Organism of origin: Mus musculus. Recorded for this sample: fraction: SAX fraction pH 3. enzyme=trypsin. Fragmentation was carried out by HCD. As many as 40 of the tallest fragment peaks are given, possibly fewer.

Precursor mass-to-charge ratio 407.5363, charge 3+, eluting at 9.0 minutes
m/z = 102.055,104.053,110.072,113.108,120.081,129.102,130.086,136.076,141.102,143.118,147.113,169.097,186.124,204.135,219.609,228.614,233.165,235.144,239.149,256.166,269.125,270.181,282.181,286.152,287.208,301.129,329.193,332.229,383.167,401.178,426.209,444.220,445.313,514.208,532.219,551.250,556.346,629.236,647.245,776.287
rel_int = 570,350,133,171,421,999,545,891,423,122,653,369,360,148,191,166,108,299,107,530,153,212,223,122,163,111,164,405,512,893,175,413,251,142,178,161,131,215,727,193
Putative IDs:
1. SC(cam)TNSPEAVKK - 90%
Elemental formula: C49H85N15O19S; Monoisotopic mass: 1219.5867 Da; Mass error: +0.3 ppm; Cleavages seen: 3 of 10; Protein's organism: Mus musculus; Precursor neutral mass: 1219.587 Da
Fragment ions: 147.113 y(1); 445.313 y(4); 647.245 b(6); 776.287 b(7); 129.102 y(1)-H2O; 130.086 y(1)-NH3; 556.346 y(5)-H2O; 629.236 b(6)-H2O; 102.055 immonium E